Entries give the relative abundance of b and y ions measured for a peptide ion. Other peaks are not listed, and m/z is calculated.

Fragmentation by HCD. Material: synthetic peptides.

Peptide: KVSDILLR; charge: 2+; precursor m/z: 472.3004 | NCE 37
175.12 <44> (y1)
228.17 <9> (b2)
288.20 <8> (y2)
315.20 <1> (b3)
401.29 <10> (y3)
430.23 <4> (b4)
514.37 <70> (y4)
543.31 <2> (b5)
629.40 <10> (y5)
656.40 <1> (b6)
716.43 <100> (y6)
769.48 <1> (b7)
815.50 <47> (y7)

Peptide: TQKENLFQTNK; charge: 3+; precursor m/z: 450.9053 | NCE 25
147.11 <17> (y1)
230.11 <25> (b2)
244.13 <4> (b4^2)
245.63 <4> (y4^2)
261.16 <13> (y2)
301.15 <4> (b5^2)
319.17 <21> (y5^2)
357.69 <13> (b6^2)
362.20 <40> (y3)
375.71 <2> (y6^2)
431.23 <6> (b7^2)
487.25 <4> (b4)
490.26 <92> (y4)
495.26 <3> (b8^2)
497.25 <4> (y8^2)
545.78 <5> (b9^2)
561.30 <69> (y9^2)
601.29 <35> (b5)
625.33 <19> (y10^2)
637.33 <100> (y5)
714.38 <40> (b6)
750.41 <6> (y6)
861.45 <6> (b7)
864.46 <2> (y7)
993.50 <5> (y8)

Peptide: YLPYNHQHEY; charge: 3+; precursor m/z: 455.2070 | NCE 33
182.08 <100> (y1)
277.15 <12> (b2)
311.12 <5> (y2)
357.15 <4> (y5^2)
414.18 <6> (y6^2)
448.18 <27> (y3)
495.71 <11> (y7^2)
544.23 <50> (y8^2)
576.24 <11> (y4)
713.30 <13> (y5)
827.34 <27> (y6)
990.41 <18> (y7)

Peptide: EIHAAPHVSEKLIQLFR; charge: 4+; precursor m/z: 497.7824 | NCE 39
175.12 <45> (y1)
226.12 <4> (b4^2)
243.13 <4> (b2)
322.19 <32> (y2)
378.69 <8> (b7^2)
380.19 <15> (b3)
435.27 <53> (y3)
451.23 <7> (b4)
457.27 <10> (y11^3)
459.30 <7> (y7^2)
489.62 <6> (y12^3)
522.27 <18> (b5)
563.33 <100> (y4)
567.34 <9> (y9^2)
582.67 <3> (y15^3)
616.87 <10> (y10^2)
619.32 <3> (b6)
676.41 <74> (y5)
685.40 <7> (y11^2)
733.93 <6> (y12^2)
756.38 <4> (b7)
789.50 <48> (y6)
855.45 <2> (b8)
917.59 <12> (y7)
1046.64 <7> (y8)
1133.67 <18> (y9)
1232.74 <4> (y10)